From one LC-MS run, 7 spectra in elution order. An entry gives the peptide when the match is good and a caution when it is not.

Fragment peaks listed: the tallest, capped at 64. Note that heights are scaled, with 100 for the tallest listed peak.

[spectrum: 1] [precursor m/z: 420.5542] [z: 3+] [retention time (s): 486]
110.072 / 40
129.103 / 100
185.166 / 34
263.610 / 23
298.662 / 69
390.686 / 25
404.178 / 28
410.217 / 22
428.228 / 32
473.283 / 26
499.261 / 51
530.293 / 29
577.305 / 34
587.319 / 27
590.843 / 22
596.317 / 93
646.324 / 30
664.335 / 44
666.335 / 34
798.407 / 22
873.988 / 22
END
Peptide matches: none found

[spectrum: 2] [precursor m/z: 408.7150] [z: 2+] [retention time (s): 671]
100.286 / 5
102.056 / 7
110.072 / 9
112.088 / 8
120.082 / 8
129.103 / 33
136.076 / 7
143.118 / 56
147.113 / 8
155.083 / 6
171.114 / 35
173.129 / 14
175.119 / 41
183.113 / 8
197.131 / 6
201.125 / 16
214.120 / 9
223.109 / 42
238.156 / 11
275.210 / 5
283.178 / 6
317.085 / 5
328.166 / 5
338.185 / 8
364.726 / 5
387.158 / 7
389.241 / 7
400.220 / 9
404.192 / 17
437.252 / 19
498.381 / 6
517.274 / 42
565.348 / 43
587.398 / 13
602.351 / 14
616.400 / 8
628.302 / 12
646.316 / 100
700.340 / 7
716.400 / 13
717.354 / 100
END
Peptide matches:
1. VAELNDR [95%]
Assigned peaks: 717.354 = y6; 646.316 = y5; 143.118 = a2; 517.274 = y4; 175.119 = y1; 171.114 = b2; 404.192 = y3; 628.302 = y5-H2O; 112.088 = Imm-R-NH3; 102.056 = Imm-E

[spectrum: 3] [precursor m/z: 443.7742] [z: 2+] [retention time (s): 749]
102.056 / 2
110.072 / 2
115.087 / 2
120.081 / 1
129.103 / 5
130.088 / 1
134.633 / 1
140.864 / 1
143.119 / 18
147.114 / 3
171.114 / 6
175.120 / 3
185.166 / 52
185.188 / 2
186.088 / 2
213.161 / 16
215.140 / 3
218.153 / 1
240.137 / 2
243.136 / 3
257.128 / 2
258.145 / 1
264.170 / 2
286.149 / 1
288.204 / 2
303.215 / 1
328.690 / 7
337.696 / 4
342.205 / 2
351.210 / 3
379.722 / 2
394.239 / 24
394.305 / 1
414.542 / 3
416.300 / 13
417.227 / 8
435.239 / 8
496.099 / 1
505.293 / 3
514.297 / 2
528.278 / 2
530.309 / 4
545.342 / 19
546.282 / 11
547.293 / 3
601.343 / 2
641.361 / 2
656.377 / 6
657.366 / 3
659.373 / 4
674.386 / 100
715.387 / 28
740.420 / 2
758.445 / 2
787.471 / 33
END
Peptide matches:
1. VLEEIRK [85%]
2. VIEELRK [5%]
The I/L forms fit the peaks equally well.
Assigned peaks (first sequence): 674.386 = y5; 185.166 = a2; 787.471 = y6; 394.239 = y6++; 545.342 = y4; 213.161 = b2; 416.300 = y3; 328.690 = y5-H2O++; 656.377 = y5-H2O; 129.103 = y1-H2O; 337.696 = y5++; 657.366 = y5-NH3; 243.136 = int LE; 147.114 = y1; 215.140 = int LE-CO; 528.278 = int EEIR; 342.205 = b3; 102.056 = Imm-E; 264.170 = y4-H2O++; 303.215 = y2; 130.088 = y1-NH3

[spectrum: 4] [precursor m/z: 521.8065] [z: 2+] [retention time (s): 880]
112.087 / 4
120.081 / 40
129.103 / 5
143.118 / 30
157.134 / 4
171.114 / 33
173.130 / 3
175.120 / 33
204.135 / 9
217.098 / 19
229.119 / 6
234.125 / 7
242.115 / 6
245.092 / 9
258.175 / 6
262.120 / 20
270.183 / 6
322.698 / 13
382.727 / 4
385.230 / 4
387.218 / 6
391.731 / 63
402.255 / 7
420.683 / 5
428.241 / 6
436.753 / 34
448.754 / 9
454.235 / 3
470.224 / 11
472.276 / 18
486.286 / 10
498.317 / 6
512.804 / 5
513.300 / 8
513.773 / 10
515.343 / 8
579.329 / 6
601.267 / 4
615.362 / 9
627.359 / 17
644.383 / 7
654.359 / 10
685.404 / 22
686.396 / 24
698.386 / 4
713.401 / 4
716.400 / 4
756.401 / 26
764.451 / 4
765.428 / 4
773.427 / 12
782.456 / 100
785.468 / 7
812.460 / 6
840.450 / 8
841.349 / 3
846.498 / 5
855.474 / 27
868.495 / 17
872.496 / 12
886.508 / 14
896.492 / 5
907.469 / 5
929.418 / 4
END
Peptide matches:
1. AVVEEIARR [95%]
Assigned peaks: 436.753 = y7++; 171.114 = b2; 175.120 = y1; 143.118 = a2; 855.474 = y7-NH3; 756.401 = y6-NH3; 868.495 = b8; 627.359 = y5-NH3; 322.698 = y5++; 773.427 = y6; 872.496 = y7; 486.286 = y8++; 515.343 = y4; 513.300 = parent-NH3++; 402.255 = y3; 644.383 = y5; 498.317 = y4-NH3; 387.218 = y6++; 258.175 = y4++; 270.183 = b3; 428.241 = y7-NH3++; 512.804 = parent-H2O++; 385.230 = y3-NH3; 112.087 = Imm-R-NH3
Probably co-isolated: ASTVANVVQR (2+, m/z 522.79): 615.362 = y5; 686.396 = y6; 785.468 = y7; 886.508 = y8

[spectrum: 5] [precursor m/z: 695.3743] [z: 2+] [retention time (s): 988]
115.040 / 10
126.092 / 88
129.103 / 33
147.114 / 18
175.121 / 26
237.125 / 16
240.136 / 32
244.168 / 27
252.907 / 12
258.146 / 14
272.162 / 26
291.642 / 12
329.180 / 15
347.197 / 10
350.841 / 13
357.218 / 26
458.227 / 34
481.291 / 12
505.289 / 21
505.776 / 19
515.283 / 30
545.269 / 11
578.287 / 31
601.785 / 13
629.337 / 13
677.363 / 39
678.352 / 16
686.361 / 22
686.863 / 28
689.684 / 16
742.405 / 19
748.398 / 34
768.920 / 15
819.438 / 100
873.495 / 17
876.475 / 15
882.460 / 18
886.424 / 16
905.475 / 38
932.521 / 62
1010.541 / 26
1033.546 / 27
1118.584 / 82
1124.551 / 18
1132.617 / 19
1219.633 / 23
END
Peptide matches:
1. K[+42.0106]TGEIAAVSSTQR [99%]
Assigned peaks: 819.438 = y8; 126.092 = Imm-K(ac)-NH3; 1118.584 = y11; 932.521 = y9; 677.363 = y6; 458.227 = b4; 748.398 = y7; 240.136 = int AVS-H2O; 578.287 = y5; 686.863 = parent-NH3++; 244.168 = a2; 272.162 = b2; 175.121 = y1; 1219.633 = y12; 686.361 = parent-H2O++; 882.460 = b9-NH3; 329.180 = b3; 258.146 = int AVS

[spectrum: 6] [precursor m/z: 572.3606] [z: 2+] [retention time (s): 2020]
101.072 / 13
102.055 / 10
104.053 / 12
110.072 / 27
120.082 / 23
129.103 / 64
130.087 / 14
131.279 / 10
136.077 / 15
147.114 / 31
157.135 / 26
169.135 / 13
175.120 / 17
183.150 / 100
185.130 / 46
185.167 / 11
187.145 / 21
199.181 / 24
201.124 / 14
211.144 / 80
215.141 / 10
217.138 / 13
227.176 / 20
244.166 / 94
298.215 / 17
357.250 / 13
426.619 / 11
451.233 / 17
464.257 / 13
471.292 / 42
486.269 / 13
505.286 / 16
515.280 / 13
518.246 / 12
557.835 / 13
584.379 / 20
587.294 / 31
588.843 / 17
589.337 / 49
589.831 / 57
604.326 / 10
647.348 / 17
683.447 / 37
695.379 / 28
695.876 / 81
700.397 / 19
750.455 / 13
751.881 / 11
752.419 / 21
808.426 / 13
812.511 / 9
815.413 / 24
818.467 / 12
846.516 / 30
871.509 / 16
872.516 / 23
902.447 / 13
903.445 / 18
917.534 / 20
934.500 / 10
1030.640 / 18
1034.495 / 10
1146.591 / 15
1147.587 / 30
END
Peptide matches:
1. IALYVLPVGAK [95%]
Assigned peaks: 129.103 = y1-H2O; 185.130 = b2; 471.292 = y5; 683.447 = y7; 147.114 = y1; 846.516 = y8; 157.135 = a2; 584.379 = y6; 1030.640 = y10; 298.215 = b3; 136.077 = Imm-Y; 201.124 = y2-NH3; 130.087 = y1-NH3

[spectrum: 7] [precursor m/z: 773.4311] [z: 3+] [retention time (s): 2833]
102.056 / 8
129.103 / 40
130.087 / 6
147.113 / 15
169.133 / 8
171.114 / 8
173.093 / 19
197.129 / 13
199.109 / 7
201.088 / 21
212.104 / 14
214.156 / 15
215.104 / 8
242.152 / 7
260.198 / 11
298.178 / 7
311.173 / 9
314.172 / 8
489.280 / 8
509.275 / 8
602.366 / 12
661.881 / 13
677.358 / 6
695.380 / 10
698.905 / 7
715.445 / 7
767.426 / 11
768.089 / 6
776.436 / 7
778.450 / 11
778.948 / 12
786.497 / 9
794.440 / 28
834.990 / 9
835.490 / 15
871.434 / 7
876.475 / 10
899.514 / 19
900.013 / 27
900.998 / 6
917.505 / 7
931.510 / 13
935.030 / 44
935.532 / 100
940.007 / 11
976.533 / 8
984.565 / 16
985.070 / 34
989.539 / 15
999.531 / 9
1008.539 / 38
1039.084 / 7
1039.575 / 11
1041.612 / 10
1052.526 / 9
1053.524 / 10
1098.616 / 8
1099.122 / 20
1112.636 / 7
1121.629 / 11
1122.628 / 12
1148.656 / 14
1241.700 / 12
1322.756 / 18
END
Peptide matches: no reliable match

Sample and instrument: Organism(s): Desulfofundulus sp. TPOSR. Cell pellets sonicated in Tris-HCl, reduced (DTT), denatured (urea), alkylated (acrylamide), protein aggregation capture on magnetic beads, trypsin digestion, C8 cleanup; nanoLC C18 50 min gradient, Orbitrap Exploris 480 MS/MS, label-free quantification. The sample: strain: TPOSR (DSM 110707); genome: GCF_011393055.1; material: cells; treatment: lactate (20 mM) as electron donor; time: mid-exponential phase. The enzyme used for digestion was trypsin. Instrument and fragmentation method: Orbitrap Exploris 480, HCD.